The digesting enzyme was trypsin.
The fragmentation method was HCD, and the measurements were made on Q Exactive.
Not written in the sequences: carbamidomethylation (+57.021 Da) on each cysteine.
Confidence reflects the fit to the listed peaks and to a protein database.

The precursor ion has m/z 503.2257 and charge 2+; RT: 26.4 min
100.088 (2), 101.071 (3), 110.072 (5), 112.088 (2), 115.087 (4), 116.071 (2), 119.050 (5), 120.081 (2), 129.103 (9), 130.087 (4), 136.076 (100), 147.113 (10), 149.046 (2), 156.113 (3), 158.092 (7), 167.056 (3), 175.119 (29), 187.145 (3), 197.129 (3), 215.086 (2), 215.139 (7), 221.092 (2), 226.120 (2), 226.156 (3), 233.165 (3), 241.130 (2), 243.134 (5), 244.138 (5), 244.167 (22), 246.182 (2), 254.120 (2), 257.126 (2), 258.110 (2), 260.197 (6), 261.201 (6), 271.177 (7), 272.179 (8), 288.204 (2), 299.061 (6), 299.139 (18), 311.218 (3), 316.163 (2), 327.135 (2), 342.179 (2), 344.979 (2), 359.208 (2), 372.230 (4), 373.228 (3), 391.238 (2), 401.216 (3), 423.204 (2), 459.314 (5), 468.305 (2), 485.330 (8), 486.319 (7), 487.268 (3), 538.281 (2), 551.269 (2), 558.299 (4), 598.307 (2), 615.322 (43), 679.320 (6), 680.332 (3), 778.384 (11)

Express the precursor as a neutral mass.
1004.437 Da; that is (m/z − 1.00728) times 2.

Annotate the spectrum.
175.119: y1 +R | 423.204: y3 +TM[Oxidation] | 551.269: y4 +Q | 679.320: y6 +GA | 327.135: b2 +YY | 158.092: y1-NH3 | 359.208: y3-CH4SO | 487.268: y4-CH4SO | 558.299: y5-CH4SO | 615.322: y6-CH4SO | 778.384: y7-CH4SO | 299.139: a2 | 257.126: int GAQ | 101.071: Q immonium | 112.088: R-NH3 immonium | 136.076: Y immonium

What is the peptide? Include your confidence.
{"YYGAQTM[Oxidation]R": "90%"}

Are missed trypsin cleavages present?
No.

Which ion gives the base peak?
Identity of m/z 136.076: Y immonium - the immonium ion of tyrosine.

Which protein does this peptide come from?
fumarate hydratase (Fum1, Q8SXM1), residues 51 to 58 (shared; other genes: 1).